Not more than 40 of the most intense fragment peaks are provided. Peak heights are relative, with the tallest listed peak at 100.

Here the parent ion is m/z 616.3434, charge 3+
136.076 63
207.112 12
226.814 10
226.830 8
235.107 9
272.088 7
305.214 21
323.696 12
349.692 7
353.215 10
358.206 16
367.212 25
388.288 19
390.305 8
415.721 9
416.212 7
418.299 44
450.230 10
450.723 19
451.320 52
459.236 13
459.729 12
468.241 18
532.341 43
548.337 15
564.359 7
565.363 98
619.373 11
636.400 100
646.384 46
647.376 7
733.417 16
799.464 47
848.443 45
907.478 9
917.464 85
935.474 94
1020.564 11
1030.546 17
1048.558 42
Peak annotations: 451.320 y1+ | 565.363 y2+ | 636.400 y3+ | 799.464 y4+ | 418.299 b1+ | 532.341 b2+ | 646.384 b3+ | 733.417 b4+ | 848.443 b5+ | 935.474 b6+ | 1048.558 b7+ | 548.337 y2-NH3+ | 619.373 y3-NH3+ | 917.464 b6-H2O+ | 1030.546 b7-H2O+ | 390.305 a1+ | 907.478 a6+ | 1020.564 a7+ | 207.112 int. YA-CO | 235.107 int. YA | 136.076 Y immonium | 305.214 intact tag
Sequence: [TMTpro]-INNSDSLYANK[TMTpro]
Confidence: secure
PTMs: a TMTpro tag on the N-terminus and a TMTpro tag on K11 | Formula: C68[13C]14H133N17[15N]4O26 | Monoisotopic mass: 1846.0082 Da | Precursor error: +0.1 ppm | Protein: fructose-bisphosphate aldolase (fba, Q6MKP8) | Residues: 103-113 | Protein's organism: Bdellovibrio bacteriovorus

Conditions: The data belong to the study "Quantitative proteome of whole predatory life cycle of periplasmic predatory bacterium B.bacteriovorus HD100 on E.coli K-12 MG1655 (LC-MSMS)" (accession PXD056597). Species: Bdellovibrio bacteriovorus HD100. The sample: strain: HD100 and K-12 MG1655; material: cell pellet; genotype: wild type; medium: Ca/HEPES buffer. Peptides were generated by digestion with trypsin. The instrument used was Orbitrap Fusion Lumos.